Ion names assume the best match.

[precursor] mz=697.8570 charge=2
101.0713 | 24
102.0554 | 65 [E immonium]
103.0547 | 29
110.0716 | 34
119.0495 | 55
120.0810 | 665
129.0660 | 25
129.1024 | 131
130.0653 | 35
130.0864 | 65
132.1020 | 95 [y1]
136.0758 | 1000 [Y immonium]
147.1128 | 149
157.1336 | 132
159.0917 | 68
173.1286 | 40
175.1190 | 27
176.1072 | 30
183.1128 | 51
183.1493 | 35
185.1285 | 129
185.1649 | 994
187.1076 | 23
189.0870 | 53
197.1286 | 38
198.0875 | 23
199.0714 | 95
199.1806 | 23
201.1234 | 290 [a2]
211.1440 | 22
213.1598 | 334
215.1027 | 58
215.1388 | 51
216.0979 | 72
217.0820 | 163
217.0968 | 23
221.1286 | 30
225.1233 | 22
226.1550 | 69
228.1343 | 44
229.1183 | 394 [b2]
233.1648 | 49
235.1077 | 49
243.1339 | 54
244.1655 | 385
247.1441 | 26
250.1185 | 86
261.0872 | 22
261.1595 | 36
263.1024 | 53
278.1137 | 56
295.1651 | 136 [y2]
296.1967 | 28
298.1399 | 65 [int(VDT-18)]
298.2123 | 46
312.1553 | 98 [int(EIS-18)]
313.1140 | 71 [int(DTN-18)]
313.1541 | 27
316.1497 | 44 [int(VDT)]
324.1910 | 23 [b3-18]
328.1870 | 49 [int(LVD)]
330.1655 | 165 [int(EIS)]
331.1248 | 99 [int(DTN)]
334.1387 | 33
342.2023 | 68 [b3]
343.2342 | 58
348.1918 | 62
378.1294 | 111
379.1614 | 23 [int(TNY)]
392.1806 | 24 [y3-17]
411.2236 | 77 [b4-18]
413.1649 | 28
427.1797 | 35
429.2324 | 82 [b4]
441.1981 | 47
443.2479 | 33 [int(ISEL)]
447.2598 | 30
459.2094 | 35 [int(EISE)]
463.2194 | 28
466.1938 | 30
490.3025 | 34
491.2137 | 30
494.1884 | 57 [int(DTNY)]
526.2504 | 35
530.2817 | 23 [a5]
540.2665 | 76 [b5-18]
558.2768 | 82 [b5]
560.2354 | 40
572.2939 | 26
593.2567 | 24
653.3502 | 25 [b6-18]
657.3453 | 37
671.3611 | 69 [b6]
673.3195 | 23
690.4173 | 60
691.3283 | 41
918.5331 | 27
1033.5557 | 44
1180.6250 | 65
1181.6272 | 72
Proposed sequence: VEISELVDTNYL - confident
Monoisotopic mass: 1393.6977 Da
Explained intensity: 36%
Bonds covered: 7 of 11
Protein match: DUF469 domain-containing protein (VSAL_I1301, B6EK36)
Residues: 101-112
Species: Aliivibrio salmonicida
Observed mass: 1393.699 Da
Order taken from the database: V1-E2, V7-N10

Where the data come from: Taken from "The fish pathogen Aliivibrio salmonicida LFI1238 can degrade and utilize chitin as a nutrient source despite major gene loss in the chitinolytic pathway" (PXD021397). Derived from Aliivibrio salmonicida LFI1238. Recorded for this sample: strain: LFI1238; medium: minimal medium with 1% beta-chitin as sole carbon source; time: mid-exponential phase. Digestion enzyme: trypsin. Mass spectrometer: Q Exactive. Fragmentation method: HCD.